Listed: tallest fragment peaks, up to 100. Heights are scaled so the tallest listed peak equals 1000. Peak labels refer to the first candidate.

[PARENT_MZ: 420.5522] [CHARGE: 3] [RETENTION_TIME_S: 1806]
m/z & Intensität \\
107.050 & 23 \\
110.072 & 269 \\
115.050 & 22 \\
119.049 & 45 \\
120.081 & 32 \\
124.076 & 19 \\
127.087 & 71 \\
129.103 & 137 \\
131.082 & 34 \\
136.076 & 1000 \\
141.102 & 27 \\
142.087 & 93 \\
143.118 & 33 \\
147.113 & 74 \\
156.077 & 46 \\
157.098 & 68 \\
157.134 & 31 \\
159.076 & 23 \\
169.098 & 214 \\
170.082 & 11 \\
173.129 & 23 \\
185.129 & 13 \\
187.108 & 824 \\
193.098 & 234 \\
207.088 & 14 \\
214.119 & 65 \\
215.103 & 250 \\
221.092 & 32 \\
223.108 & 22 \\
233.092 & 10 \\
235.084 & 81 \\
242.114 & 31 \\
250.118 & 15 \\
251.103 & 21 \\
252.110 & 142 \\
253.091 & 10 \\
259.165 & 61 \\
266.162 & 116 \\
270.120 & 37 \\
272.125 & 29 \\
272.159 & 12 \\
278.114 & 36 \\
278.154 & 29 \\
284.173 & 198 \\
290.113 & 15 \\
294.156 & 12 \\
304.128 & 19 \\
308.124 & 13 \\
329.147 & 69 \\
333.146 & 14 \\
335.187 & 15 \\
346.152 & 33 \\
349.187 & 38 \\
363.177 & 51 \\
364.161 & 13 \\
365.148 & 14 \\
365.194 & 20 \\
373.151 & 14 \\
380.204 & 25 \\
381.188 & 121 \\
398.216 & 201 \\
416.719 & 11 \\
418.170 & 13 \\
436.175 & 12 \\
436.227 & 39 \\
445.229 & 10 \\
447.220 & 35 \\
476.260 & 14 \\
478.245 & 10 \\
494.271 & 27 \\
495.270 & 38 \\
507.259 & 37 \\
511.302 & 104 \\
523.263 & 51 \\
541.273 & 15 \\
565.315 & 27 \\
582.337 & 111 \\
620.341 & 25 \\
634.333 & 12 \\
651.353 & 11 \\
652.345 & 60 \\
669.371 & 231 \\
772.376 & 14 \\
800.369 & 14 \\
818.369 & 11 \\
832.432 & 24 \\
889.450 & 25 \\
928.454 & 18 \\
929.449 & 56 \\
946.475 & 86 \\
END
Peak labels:
  110.07 immonium H
  115.05 internal GG
  129.10 y1-H2O
  131.08 internal SA-CO
  136.08 immonium Y
  147.11 y1
  157.10 internal VG
  157.13 internal AI-CO
  159.08 internal SA
  185.13 internal AI
  187.11 a2
  193.10 internal GY-CO
  214.12 internal VGG
  215.10 b2
  221.09 internal GY
  223.11 internal YS-CO
  233.09 internal YS-H2O
  251.10 internal YS
  252.11 internal NH
  266.16 y2-H2O
  272.13 internal DVG
  272.16 internal SAI
  278.11 internal GGY
  284.17 y2
  290.11 internal GYS-H2O
  308.12 internal GYS
  329.15 internal DVGG
  335.19 y6++
  349.19 y10+++
  365.15 internal GGYS
  365.19 internal INH
  380.20 y3-H2O
  381.19 y3-NH3
  398.22 y3
  416.72 y7++
  436.23 y8-H2O++
  445.23 y8++
  494.27 y4-NH3
  511.30 y4
  565.32 y5-NH3
  582.34 y5
  651.35 y6-H2O
  652.35 y6-NH3
  669.37 y6
  832.43 y7
  889.45 y8
  928.45 y9-H2O
  929.45 y9-NH3
  946.48 y9
Proposed sequence: VDVGGYSAINHK (99%)
Modifications: none; Share of listed intensity explained: 79%; Cleavages seen: 10 of 11; Protein match: NAD nucleotidase (nadN, A0AAE6ISJ6); Order taken from the database: V1-D2

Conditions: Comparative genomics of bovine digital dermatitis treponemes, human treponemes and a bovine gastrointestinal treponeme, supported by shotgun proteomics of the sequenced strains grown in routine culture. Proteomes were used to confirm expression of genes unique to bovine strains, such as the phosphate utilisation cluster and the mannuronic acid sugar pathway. The sample: material: cell pellet. Enzyme: trypsin. The spectra were recorded on Q Exactive.